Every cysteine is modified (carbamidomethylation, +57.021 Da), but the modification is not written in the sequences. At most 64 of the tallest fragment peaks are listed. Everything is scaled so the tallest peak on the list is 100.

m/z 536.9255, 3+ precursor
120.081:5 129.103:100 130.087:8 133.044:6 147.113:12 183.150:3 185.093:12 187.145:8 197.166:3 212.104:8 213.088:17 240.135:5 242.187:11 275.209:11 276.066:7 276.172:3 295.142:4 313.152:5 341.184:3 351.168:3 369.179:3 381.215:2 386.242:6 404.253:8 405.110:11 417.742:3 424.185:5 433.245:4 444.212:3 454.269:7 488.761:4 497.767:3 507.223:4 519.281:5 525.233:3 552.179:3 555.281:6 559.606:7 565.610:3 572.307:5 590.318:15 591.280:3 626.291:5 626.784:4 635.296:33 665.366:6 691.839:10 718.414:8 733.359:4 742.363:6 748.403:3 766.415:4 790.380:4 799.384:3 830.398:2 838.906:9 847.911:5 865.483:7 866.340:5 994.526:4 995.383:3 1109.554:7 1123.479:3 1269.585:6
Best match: no peptide assigned
Observed mass: 1607.755 Da

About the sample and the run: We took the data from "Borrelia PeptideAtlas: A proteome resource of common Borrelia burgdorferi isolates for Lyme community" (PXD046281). The sample derives from Borreliella burgdorferi. Conditions of this sample: run type: fraction series; strain: B31-5A4; extract: total proteome, high pH reversed-phase fractionation; fraction: fraction 12.